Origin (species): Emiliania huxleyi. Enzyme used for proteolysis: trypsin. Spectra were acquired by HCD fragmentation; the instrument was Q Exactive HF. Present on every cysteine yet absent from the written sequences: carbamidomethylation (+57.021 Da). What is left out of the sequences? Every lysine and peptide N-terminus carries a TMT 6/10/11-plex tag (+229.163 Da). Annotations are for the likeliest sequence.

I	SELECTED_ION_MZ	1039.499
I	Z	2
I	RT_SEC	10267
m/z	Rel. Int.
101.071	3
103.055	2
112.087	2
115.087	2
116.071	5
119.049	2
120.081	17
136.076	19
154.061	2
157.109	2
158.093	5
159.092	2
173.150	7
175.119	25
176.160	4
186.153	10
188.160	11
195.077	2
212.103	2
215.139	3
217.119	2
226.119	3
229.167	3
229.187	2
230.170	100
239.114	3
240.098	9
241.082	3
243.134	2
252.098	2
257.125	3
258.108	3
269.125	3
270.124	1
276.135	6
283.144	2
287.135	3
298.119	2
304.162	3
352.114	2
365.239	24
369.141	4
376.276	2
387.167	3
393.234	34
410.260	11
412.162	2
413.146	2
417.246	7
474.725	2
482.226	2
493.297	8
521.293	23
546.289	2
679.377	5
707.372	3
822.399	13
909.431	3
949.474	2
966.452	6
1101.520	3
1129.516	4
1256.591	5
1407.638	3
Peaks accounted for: {"175.12": "y1", "304.16": "y2", "417.25": "y3", "546.29": "y4", "949.47": "y7", "1256.59": "y10", "393.23": "b1", "521.29": "b2", "707.37": "b3", "822.40": "b4", "909.43": "b5", "966.45": "b6", "1129.52": "b7", "157.11": "y1-18", "158.09": "y1-17", "287.14": "y2-17", "365.24": "a1", "493.30": "a2", "679.38": "a3", "1101.52": "a7", "215.14": "int. EI-28", "240.10": "int. QE-18", "243.13": "int. EI", "257.13": "int. QQ", "258.11": "int. QE", "276.14": "int. FQ", "101.07": "immonium Q", "112.09": "immonium R-17", "120.08": "immonium F", "136.08": "immonium Y", "159.09": "immonium W", "230.17": "intact tag"}
Candidate: YQWDSGYFQQEIER - firm
Elemental formula: C92[13C]4H133N22[15N]O29
Bond coverage: 11 of 13
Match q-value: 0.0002
Source protein: Photosystem II CP47 reaction center protein (psbB, Q4G3C5)
Location: 273-286
Species: Emiliania huxleyi
Measured neutral mass: 2076.983 Da